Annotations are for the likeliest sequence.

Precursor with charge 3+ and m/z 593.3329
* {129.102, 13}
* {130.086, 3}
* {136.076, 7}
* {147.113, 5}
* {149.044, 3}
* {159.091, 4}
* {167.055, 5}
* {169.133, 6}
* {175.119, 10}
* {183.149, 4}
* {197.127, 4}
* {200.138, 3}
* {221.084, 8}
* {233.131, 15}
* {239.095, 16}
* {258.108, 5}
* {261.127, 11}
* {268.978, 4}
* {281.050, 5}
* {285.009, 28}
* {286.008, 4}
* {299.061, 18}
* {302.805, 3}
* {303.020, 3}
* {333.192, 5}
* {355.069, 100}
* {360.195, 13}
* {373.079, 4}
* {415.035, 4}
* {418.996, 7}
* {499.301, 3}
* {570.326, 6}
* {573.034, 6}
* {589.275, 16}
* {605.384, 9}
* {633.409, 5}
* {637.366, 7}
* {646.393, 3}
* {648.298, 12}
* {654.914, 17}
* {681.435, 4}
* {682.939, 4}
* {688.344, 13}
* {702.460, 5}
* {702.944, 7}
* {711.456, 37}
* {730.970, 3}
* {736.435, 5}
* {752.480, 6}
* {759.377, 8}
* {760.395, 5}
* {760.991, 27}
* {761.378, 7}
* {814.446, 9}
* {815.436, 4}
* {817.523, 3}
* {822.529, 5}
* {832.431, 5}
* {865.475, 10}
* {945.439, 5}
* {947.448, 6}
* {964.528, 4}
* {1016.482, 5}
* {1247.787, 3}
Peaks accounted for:
| m/z | ion |
|---|---|
| 147.113 | y1 |
| 637.366 | y6 |
| 736.435 | y7 |
| 865.475 | y8 |
| 570.326 | b5 |
| 814.446 | b7 |
| 129.102 | y1-H2O |
| 130.086 | y1-NH3 |
Call: KNLVDPFVEVSFAGKK, good, 90%
Intensity explained: 10%
Bonds covered: 6 of 15
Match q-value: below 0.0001
Protein: Myoferlin (Myof, Q69ZN7)
Residues: 392-407
Stretches of unproven order: K1-D5, P6-F7, S11-K15

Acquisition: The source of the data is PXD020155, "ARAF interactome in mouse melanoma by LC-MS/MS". The sample originates from Mus musculus. Experimental condition: strain: NRAS-mutated mouse melanoma cells; material: cultured melanoma cells; medium: HAM F-12 with 10% fetal bovine serum; extract: anti-ARAF immunoprecipitation, on-bead tryptic digest. For digestion, trypsin was used. Instrument: Q Exactive HF-X, HCD.